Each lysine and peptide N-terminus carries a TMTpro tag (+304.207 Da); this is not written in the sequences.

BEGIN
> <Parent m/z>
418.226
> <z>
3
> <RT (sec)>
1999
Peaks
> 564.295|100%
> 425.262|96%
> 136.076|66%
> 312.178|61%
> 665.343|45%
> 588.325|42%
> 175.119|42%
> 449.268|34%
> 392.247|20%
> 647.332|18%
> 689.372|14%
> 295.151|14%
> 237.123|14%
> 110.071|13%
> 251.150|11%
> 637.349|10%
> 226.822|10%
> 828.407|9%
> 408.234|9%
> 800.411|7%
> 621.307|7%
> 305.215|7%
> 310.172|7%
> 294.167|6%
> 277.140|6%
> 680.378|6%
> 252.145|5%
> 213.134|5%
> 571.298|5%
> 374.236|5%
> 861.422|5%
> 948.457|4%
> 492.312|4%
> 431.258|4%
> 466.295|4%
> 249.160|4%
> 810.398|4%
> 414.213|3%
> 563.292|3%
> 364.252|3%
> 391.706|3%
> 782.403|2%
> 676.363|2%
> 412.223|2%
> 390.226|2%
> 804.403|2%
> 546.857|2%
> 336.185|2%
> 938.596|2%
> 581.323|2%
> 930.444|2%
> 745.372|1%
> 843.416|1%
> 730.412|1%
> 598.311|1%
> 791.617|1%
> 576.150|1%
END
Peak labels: y1+ +R = 175.119, y2+ +H = 312.178, y3+ +L = 425.262, y3++ = 213.134, y4+ +Y = 588.325, y5+ +T = 689.372, y6+ +D = 804.403, y7+ +G = 861.422, b1+ +S = 392.247, b2+ +G = 449.268, b3+ +D = 564.295, b4+ +T = 665.343, b5+ +Y = 828.407, y2-H2O+ = 294.167, y2-NH3+ = 295.151, y3-NH3+ = 408.234, y4-NH3+ = 571.298, y5-H2O++ = 336.185, y7-H2O+ = 843.416, b2-H2O+ = 431.258, b4-H2O+ = 647.332, b5-H2O+ = 810.398, a1+ = 364.252, a4+ = 637.349, a5+ = 800.411, prec-H2O+++ = 412.223, LH internal = 251.150, YLH internal = 414.213, imm H = 110.071, imm Y = 136.076, cleaved tag = 305.215
Suggested sequence: SGDTYLHR
Match probability: 99%
Alternatives: nothing close
Formula: C48[13C]7H86N14[15N]2O17
Monoisotopic mass: 1251.6532 Da
Matched intensity: 87%
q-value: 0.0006
Residues the ladder does not order: none

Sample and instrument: The digestion used trypsin. Instrument = Orbitrap Fusion Lumos.